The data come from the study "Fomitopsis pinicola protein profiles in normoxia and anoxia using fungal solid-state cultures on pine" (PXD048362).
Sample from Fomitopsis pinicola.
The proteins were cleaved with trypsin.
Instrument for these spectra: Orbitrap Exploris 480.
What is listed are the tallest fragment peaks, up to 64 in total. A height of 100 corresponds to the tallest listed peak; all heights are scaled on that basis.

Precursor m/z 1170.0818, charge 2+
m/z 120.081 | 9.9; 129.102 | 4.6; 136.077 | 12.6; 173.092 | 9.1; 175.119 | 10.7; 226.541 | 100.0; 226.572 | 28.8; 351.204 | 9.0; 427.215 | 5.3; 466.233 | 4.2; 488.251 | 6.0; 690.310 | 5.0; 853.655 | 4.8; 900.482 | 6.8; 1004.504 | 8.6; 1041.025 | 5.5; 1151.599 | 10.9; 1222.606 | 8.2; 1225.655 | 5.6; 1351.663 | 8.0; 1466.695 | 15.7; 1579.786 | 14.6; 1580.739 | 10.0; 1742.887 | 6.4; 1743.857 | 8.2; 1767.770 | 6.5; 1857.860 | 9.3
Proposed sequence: IGPTLDYLDEAFTSENWIVR (0.90)
Modifications: none
Error: +0.4 ppm
Explained intensity: 35%
Bond coverage: 8 of 19
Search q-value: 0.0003
Observed mass: 2338.149 Da
Stretches of unproven order: I1-L5, D6-Y7, T13-V19
Interpreted peaks:
m/z 120.081 | 9.9 imm. F; 129.102 | 4.6 none; 136.077 | 12.6 imm. Y; 173.092 | 9.1 none; 175.119 | 10.7 y1; 226.541 | 100.0 none; 226.572 | 28.8 none; 351.204 | 9.0 b4-H2O; 427.215 | 5.3 none; 466.233 | 4.2 none; 488.251 | 6.0 none; 690.310 | 5.0 none; 853.655 | 4.8 none; 900.482 | 6.8 none; 1004.504 | 8.6 y8; 1041.025 | 5.5 none; 1151.599 | 10.9 y9; 1222.606 | 8.2 y10; 1225.655 | 5.6 none; 1351.663 | 8.0 y11; 1466.695 | 15.7 y12; 1579.786 | 14.6 y13; 1580.739 | 10.0 none; 1742.887 | 6.4 none; 1743.857 | 8.2 none; 1767.770 | 6.5 none; 1857.860 | 9.3 y15